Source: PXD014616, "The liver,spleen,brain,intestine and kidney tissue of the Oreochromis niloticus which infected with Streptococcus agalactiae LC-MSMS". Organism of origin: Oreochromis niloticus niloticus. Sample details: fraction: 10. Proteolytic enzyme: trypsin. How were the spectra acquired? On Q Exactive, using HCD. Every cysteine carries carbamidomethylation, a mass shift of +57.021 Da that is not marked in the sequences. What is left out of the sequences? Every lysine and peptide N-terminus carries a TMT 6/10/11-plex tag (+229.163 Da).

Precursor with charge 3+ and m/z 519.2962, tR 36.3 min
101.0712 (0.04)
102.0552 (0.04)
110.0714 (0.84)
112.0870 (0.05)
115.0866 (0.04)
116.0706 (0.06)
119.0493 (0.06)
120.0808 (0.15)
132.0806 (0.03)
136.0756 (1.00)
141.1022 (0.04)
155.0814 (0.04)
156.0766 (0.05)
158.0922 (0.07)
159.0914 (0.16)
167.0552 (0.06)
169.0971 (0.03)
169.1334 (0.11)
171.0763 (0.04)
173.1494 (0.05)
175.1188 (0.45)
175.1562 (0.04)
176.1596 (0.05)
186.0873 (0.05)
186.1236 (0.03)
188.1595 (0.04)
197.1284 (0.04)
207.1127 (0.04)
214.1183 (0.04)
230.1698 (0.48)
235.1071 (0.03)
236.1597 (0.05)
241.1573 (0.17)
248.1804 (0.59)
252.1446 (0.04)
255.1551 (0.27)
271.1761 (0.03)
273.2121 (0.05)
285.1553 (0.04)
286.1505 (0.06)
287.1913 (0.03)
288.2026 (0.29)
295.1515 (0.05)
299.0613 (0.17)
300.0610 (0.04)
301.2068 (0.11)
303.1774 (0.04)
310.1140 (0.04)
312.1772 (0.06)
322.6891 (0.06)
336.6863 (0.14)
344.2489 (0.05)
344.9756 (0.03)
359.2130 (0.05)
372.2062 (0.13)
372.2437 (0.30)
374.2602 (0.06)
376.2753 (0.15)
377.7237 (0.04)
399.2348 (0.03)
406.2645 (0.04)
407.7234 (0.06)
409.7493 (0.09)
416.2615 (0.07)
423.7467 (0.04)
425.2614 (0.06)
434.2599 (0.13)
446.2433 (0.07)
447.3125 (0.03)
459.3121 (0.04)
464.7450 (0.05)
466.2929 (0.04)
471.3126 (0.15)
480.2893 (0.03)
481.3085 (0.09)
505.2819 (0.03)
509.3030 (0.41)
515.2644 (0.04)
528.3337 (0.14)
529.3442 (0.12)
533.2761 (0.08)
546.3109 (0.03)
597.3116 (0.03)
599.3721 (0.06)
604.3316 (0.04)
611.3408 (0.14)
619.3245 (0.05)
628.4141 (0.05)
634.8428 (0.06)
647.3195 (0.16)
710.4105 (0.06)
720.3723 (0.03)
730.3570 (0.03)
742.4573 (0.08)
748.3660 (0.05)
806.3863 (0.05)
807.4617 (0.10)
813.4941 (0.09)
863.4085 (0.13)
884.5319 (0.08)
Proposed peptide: AAHYAANVIIQR (highly likely, 90%)
PTMs: only the fixed ones
Chemical formula: C67[13C]4H115N20[15N]O18
Theoretical neutral mass: 1554.8834 Da
Precursor error: -10.6 ppm
Matched intensity: 53%
Bonds covered: 11 of 11
Source protein: Adenosine kinase (ADK, A0A669BJD4)
Protein's organism: Oreochromis niloticus
Stretches of unproven order: none
Peak labels:
101.07: immonium Q
110.07: immonium H
112.09: immonium R-NH3
136.08: immonium Y
158.09: y1-NH3
175.12: y1
186.09: internal-AN
186.12: internal-NV-CO
207.11: internal-YA-CO
214.12: internal-NV
230.17: intact tag
235.11: internal-YA
255.16: b3++
273.21: a1
285.16: internal-ANV
286.15: y2-NH3
301.21: b1
303.18: y2
336.69: b4++
344.25: a2
372.21: b5++
372.24: b2
399.23: y3-NH3
407.72: b6++
416.26: y3
434.26: y8-NH3++
464.75: b7++
481.31: a3
509.30: b3
529.34: y4
628.41: y5
742.46: y6
813.49: y7
884.53: y8